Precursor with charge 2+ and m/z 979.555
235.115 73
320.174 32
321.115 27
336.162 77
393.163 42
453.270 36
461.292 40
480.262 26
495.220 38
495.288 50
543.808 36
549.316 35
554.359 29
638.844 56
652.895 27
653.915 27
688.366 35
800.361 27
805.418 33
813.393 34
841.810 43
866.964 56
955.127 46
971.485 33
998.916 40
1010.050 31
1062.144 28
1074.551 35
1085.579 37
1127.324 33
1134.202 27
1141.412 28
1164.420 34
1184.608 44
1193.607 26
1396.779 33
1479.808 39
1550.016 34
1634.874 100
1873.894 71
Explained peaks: y13 1634.874 | y9 1184.608 | b4 461.292 | y12-H2O 1479.808 | y11 1396.779
Candidate: LIPHTVLTFMFLEQLR (prob. 0.90)
Modifications: none
Chemical formula: C93H148N22O22S
Monoisotopic mass: 1957.0859 Da
Intensity explained: 16%
Cleavages seen: 4 of 15
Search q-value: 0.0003
Protein match: Mitochondrial dicarboxylate carrier (Slc25a10, Q9QZD8)
Neutral mass: 1957.095 Da
Residues whose order the peaks leave open: L1-P3, V6-L7, T8-R16

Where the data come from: The sample material stems from Mus musculus. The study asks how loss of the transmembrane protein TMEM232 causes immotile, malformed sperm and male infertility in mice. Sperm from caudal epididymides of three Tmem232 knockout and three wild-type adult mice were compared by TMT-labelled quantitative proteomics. Conditions of this sample: material: sperm from caudal epididymis; time: 8 weeks old; multiplexed genotypes: Tmem232 knockout and wild type. The digesting enzyme was trypsin. Spectra were acquired on timsTOF Pro. Where isotope peaks gave a fragment's charge, it was converted to its singly charged m/z.